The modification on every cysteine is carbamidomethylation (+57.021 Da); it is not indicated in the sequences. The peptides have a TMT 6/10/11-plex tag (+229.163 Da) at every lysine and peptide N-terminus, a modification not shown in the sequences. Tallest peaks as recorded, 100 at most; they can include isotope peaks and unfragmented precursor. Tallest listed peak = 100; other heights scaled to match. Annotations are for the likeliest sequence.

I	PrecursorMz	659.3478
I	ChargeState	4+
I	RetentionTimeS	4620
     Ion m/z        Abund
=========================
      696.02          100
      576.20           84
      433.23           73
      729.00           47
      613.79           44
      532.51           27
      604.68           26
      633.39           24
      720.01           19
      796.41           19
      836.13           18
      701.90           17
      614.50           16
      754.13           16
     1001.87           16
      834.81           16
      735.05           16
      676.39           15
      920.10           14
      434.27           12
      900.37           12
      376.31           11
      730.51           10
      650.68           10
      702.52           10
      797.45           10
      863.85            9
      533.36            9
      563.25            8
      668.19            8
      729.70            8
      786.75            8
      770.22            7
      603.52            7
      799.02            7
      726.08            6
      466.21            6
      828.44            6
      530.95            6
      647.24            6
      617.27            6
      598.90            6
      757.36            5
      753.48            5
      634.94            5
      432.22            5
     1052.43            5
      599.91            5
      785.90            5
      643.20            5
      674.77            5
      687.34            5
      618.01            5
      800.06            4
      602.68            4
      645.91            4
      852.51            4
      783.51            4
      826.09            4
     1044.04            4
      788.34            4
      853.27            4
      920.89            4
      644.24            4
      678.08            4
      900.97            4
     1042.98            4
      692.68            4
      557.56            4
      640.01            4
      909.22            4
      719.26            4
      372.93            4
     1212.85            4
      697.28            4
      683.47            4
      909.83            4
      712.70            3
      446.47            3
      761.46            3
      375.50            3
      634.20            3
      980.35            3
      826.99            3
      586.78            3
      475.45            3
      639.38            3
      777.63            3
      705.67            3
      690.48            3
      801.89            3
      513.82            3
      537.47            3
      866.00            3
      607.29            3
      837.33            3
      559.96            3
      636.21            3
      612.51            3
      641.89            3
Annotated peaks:
y1 +K	376.31
y2 +G	433.23
y4 +TV	633.39
y5 +Y	796.41
y12^2+	834.81
y13^2+ +M	900.37
y16^3+ +IIC	729.00
b3 +YGI	563.25
b4 +I	676.39
b12^2+	863.85
b13^2+ +I	920.10
b14^2+ +Y	1001.87
y2 isotope	434.27
y4 isotope	634.20
y5 isotope	797.45
Peptide: YGIICMEDLIHEIYTVGK, carrying a sodium ion in place of a proton (+21.982 Da) at an undetermined site
How sure: 90%
Runners-up: nothing close
Protein's organism: Homo sapiens
Observed mass: 2633.362 Da

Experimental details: Sampled organism(s): Homo sapiens. The study evaluates how the choice of heating temperatures affects the sensitivity of the proteome integral solubility alteration (PISA) thermal shift assay. Human cell line lysate was treated with a ligand (here 10 mM NAD) or control, heated at selected temperatures (52 and 54 °C), and the soluble fractions were compared by TMT-based quantitative proteomics. Sample details: material: cell line lysate. For digestion, trypsin was used. MS2 spectra: CID, acquired on Orbitrap Fusion. Fragment m/z values are accurate only to about 0.5.